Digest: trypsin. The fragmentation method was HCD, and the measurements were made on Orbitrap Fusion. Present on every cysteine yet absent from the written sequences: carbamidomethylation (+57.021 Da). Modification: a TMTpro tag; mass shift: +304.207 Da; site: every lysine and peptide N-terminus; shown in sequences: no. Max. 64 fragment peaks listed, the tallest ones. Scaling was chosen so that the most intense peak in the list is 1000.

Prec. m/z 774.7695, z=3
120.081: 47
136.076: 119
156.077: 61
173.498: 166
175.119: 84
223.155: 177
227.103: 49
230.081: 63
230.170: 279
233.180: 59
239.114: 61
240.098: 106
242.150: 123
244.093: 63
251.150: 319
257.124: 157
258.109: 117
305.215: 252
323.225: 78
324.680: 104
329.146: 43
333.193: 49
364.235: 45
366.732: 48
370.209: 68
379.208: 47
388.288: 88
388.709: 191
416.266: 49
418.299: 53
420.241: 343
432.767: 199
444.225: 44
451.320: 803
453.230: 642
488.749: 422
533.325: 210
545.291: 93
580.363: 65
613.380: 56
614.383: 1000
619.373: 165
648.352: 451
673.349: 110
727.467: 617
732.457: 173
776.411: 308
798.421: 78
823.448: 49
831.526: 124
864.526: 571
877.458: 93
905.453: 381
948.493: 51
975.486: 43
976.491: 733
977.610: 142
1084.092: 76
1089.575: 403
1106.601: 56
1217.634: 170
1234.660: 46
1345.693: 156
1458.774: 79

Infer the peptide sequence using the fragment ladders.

From precursor m/z 774.7695 and charge 3+, the neutral mass comes to 2321.287 Da.

y series read C-terminus first; origin at water plus a proton (19.018):
y1 451.320: +432.302 = K(+304.21)
y2 614.383: +163.063 = Y
y3 727.467: +113.084 = L/I
y4 864.526: +137.059 = H
y5 977.610: +113.084 = L/I
How far from the last y ion to MH+? 1344.68 = an open gap

b-ion series, N-terminus onward, starting at 1.007 (a proton):
b1 420.241: +419.234 = D with the terminal +304.21
b2 533.325: +113.084 = L/I
b3 648.352: +115.027 = D
b4 776.411: +128.059 = Q
b5 905.453: +129.042 = E
b6 976.491: +71.038 = A
b7 1089.575: +113.084 = L/I
b8 1217.634: +128.059 = Q
b9 1345.693: +128.059 = Q
b10 1458.774: +113.081 = L/I

The matching sequence is DIDQEALQQIHLYK, which has a calculated mass of 2321.288 Da. Telling L from I takes more than these masses.

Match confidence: 0.99
Fragment ions: 451.320 [y1 +K], 614.383 [y2 +Y], 727.467 [y3 +L], 364.235 [y3^2+], 864.526 [y4 +H], 432.767 [y4^2+], 977.610 [y5 +I], 420.241 [b1 +D], 533.325 [b2 +I], 648.352 [b3 +D], 776.411 [b4 +Q], 905.453 [b5 +E], 976.491 [b6 +A], 1089.575 [b7 +L], 1217.634 [b8 +Q], 1345.693 [b9 +Q], 1458.774 [b10 +I], 798.421 [b11^2+ +H], 877.458 [a5], 948.493 [a6], 223.155 [int(IH-28)], 240.098 [int(QE-18)], 242.150 [int(LQ)], 244.093 [int(DQ)], 251.150 [int(IH)], 257.124 [int(QQ)], 258.109 [int(QE)], 329.146 [int(QEA)], 370.209 [int(LQQ)], 379.208 [int(QIH)], 136.076 [immonium Y], 305.215 [tag ion]
Another precursor seems to contribute: GVSAIVYM(ox)VDAADQEK/3 at m/z 774.08, with 580.363 [y2], 619.373 [b4], 732.457 [b5], 823.448 [y4], 831.526 [b6]